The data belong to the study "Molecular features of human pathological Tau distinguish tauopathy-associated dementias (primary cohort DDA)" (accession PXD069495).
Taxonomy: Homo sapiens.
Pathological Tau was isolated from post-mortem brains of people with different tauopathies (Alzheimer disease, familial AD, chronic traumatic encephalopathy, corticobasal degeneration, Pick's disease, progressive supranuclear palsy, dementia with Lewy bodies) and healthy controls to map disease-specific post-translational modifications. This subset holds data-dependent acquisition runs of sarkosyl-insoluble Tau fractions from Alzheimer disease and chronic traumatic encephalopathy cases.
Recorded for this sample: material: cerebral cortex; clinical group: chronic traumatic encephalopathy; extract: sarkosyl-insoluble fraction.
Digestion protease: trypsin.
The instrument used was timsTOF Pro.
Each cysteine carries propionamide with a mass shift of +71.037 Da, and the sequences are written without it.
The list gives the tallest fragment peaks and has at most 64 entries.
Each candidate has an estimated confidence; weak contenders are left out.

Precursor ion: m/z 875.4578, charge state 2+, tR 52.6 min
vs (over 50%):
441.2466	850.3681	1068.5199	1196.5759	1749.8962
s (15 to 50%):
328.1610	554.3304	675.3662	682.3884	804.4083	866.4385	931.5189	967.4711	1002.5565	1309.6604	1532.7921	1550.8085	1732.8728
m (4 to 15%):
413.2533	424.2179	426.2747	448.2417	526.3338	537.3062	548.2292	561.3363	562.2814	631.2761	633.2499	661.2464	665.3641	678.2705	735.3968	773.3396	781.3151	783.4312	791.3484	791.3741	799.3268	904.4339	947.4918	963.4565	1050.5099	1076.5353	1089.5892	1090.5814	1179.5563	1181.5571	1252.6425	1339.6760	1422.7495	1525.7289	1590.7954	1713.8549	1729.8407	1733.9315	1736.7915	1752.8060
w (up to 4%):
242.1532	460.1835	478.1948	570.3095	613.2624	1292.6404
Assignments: [(328.1610, "b3"), (413.2533, "a4"), (424.2179, "b4-NH3"), (441.2466, "b4"), (448.2417, "y4"), (526.3338, "a5"), (537.3062, "b5-NH3"), (554.3304, "b5"), (562.2814, "y5"), (665.3641, "b6-NH3"), (675.3662, "y6"), (682.3884, "b6"), (783.4312, "b7"), (804.4083, "y7"), (866.4385, "parent-H2O^2+"), (967.4711, "y8"), (1050.5099, "y9-H2O"), (1068.5199, "y9"), (1179.5563, "y10-NH3"), (1196.5759, "y10"), (1292.6404, "y11-NH3"), (1309.6604, "y11"), (1422.7495, "y12"), (1532.7921, "y13-H2O"), (1550.8085, "y13"), (1749.8962, "parent")]
Best hit: AQQLIQTYELNETAK
Confidence: confident
Molecular formula: C76H124N20O27
Mass error: +3.8 ppm
Bond coverage: 10 of 14
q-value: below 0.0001
Source protein: 1-phosphatidylinositol 4,5-bisphosphate phosphodiesterase delta-3 (PLCD3, Q8N3E9)
Location: 292-306
Taxon: Homo sapiens
Measured neutral mass: 1748.901 Da